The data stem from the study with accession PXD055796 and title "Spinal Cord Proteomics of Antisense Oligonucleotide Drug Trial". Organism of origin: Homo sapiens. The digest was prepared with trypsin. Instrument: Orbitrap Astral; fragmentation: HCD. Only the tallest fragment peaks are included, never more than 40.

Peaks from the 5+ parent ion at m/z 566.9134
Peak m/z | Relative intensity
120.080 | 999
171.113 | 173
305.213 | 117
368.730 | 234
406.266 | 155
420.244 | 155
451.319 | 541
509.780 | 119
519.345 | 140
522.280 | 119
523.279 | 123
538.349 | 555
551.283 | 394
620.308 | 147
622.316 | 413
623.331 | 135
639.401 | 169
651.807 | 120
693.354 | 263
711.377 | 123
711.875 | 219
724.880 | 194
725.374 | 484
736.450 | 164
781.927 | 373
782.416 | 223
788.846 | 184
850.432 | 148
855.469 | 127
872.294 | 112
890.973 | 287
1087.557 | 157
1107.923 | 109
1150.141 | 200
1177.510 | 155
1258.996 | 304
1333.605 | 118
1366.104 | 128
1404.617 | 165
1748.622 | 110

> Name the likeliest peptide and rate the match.
#1 [+304.2071]-DMAAFNERPIIFALSNPTSK[+304.2071] - very high, 99%

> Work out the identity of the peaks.
120.080  Imm-F
305.213  whole tag
368.730  y4^2
420.244  b1
451.319  y1
523.279  a2
538.349  y2
551.283  b2
620.308  b8^2
622.316  b3
639.401  y3
693.354  b4
725.374  b10^2
736.450  y4
781.927  b11^2
855.469  b12^2
890.973  b13^2
1087.557  b17-18^2

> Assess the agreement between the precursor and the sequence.
By calculation the m/z is 566.9142, which means an error of -1.3 ppm.

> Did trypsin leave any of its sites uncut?
No site was missed.

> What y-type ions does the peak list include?
y1, y2, y3 and y4.